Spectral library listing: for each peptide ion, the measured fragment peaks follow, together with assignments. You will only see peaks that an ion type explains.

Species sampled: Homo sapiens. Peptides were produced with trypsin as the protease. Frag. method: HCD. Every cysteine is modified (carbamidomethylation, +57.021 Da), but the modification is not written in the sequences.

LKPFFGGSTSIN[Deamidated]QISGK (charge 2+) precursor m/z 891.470
120.081[4.3] <F immonium>
129.103[84.8] <y1-H2O>
147.113[4.8] <y1>
204.134[6.5] <y2>
217.134[27.7] <int(PF-CO)>
242.187[23.2] <b2>
245.129[31.4] <int(PF)>
291.166[39.9] <y3>
392.198[7.1] <int(PFF)>
404.253[14.6] <y4>
449.222[5.1] <int(PFFG)>
515.288[5.0] <y5-NH3>
532.309[29.9] <y5>
616.359[5.5] <b5-NH3>
647.339[19.0] <y6>
770.887[100.0] <y15²⁺>
847.455[17.0] <y8>
1035.531[5.3] <y10>
1092.555[16.2] <y11>
1149.582[46.7] <y12>
1250.642[14.1] <b12>
1296.635[33.2] <y13>
1540.770[52.0] <y15>
ID confidence: 90%

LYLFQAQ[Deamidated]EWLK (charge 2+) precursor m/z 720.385
120.081[11.0] <F immonium>
129.102[1.9] <y1-H2O>
130.086[3.1] <y1-NH3>
136.076[50.2] <Y immonium>
147.113[8.3] <y1>
159.092[2.6] <W immonium>
233.166[10.7] <int(LF-CO)>
249.160[100.0] <a2>
260.197[8.4] <y2>
261.159[7.1] <int(LF)>
276.135[7.0] <int(FQ)>
277.155[85.6] <b2>
329.146[2.6] <int(QAQ[Deamidated])>
330.130[2.7] <int(AQ[Deamidated]E)>
389.217[2.2] <int(LFQ)>
390.238[17.5] <b3>
424.223[2.3] <int(YLF)>
443.227[5.8] <y7-H2O²⁺>
446.275[15.0] <y3>
525.769[1.7] <y8²⁺>
575.322[13.3] <y4>
686.350[2.1] <y5-H2O>
704.360[12.5] <y5>
775.398[34.1] <y6>
885.444[9.2] <y7-H2O>
886.430[16.9] <y7-NH3>
903.459[27.6] <y7>
1050.527[53.0] <y8>
1163.609[39.1] <y9>
1326.674[5.3] <y10>
ID confidence: 99%

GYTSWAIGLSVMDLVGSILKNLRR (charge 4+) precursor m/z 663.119
136.076[57.5] <Y immonium>
143.118[10.0] <int(IG-CO)>
157.134[13.7] <int(AI-CO)>
159.092[28.3] <W immonium>
159.112[12.9] <int(SV-CO)>
171.113[6.1] <int(IG)>
175.119[23.7] <y1>
185.128[6.7] <int(AI)>
187.108[5.4] <int(SV)>
193.097[84.3] <a2>
201.123[5.8] <int(LS)>
221.092[26.4] <b2>
230.129[7.1] <int(WA-CO)>
240.134[12.3] <int(GLS-H2O)>
242.150[7.8] <int(AIG)>
246.124[9.4] <int(SW-CO)>
247.075[8.9] <int(MD)>
258.123[13.4] <int(WA)>
258.146[4.9] <int(GLS)>
274.119[15.8] <int(SW)>
304.129[9.2] <b3-H2O>
322.140[10.9] <b3>
345.156[15.2] <int(SWA)>
346.140[5.2] <int(VMD)>
357.155[10.4] <int(TSW-H2O)>
360.158[5.7] <int(MDL)>
375.166[7.8] <int(TSW)>
391.161[9.4] <b4-H2O>
446.203[7.7] <int(TSWA)>
500.323[5.1] <y8²⁺>
520.324[4.2] <y9-NH3²⁺>
528.836[38.4] <y9²⁺>
569.857[4.4] <y10-NH3²⁺>
578.370[35.5] <y10²⁺>
626.403[7.0] <y11-NH3²⁺>
634.912[69.0] <y11²⁺>
648.277[11.0] <b6-H2O>
683.914[7.9] <y12-NH3²⁺>
692.425[69.8] <y12²⁺>
749.434[9.7] <y13-NH3²⁺>
757.945[100.0] <y13²⁺>
761.361[8.0] <b7-H2O>
807.480[35.9] <y14²⁺>
818.383[10.0] <b8-H2O>
842.487[9.3] <y15-NH3²⁺>
850.995[80.5] <y15²⁺>
907.539[13.7] <y16²⁺>
908.039[16.9] <y16²⁺+i>
927.045[6.0] <y17-H2O²⁺>
927.540[10.5] <y17-NH3²⁺>
936.049[90.7] <y17²⁺>
992.591[30.4] <y18²⁺>
1028.110[23.2] <y19²⁺>
1039.637[9.7] <y9-NH3>
1056.663[5.8] <y9>
ID confidence: 99%

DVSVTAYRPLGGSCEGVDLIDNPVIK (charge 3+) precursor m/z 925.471
102.055[9.7] <E immonium>
129.102[52.2] <y1-H2O>
130.086[19.9] <y1-NH3>
136.076[27.2] <Y immonium>
147.113[42.0] <y1>
187.107[100.0] <a2>
197.128[19.7] <int(PV)>
201.123[19.9] <int(VT)>
215.102[52.0] <b2>
229.118[19.8] <int(DL)>
260.196[26.1] <y2>
284.124[57.7] <b3-H2O>
302.134[27.2] <b3>
383.191[22.5] <b4-H2O>
456.320[33.6] <y4>
570.355[23.4] <y5>
647.351[11.5] <y12-H2O²⁺>
685.393[34.9] <y6>
798.467[32.3] <y7>
892.445[47.7] <b8>
911.550[10.5] <y8>
1026.583[47.8] <y9>
1101.560[20.1] <y20²⁺>
1137.079[17.3] <y21²⁺>
1151.529[26.4] <b22-NH3²⁺>
1182.656[9.1] <y11>
1187.602[43.2] <y22²⁺>
1280.642[10.1] <y24²⁺>
ID confidence: 99%

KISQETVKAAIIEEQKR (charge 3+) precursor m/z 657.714
175.119[18.5] <y1>
216.099[4.3] <int(SQ)>
224.176[3.3] <b2-H2O>
242.187[8.3] <b2>
256.165[3.5] <int(AAI)>
384.261[10.0] <int(KAAI)>
431.275[13.1] <y3>
458.268[11.1] <y7²⁺>
484.282[4.1] <b9-H2O²⁺>
484.781[7.4] <b9-NH3²⁺>
493.289[22.5] <b9²⁺>
520.298[7.7] <b10-NH3²⁺>
528.804[16.5] <b10²⁺>
529.307[17.8] <y9²⁺>
560.318[27.1] <y4>
577.321[4.9] <y15³⁺>
585.347[19.0] <b11²⁺>
593.355[12.5] <y10²⁺>
641.895[3.7] <b12²⁺>
651.708[10.4] <precursor-H2O³⁺>
652.039[30.9] <precursor-NH3³⁺>
687.367[3.4] <b6>
689.360[55.5] <y5>
693.413[9.0] <y12²⁺>
757.935[5.1] <y13²⁺>
758.441[14.3] <a7>
768.430[5.1] <b7-H2O>
769.406[3.9] <b7-NH3>
786.436[34.6] <b7>
802.444[93.4] <y6>
856.471[10.7] <y15-H2O²⁺>
865.478[100.0] <y15²⁺>
913.518[4.2] <y16-NH3²⁺>
914.528[13.3] <b8>
915.528[42.1] <y7>
922.020[42.4] <y16²⁺>
986.568[41.6] <y8>
1056.613[4.6] <b10>
1057.605[35.7] <y9>
1185.708[18.0] <y10>
1284.772[3.8] <y11>
ID confidence: 99%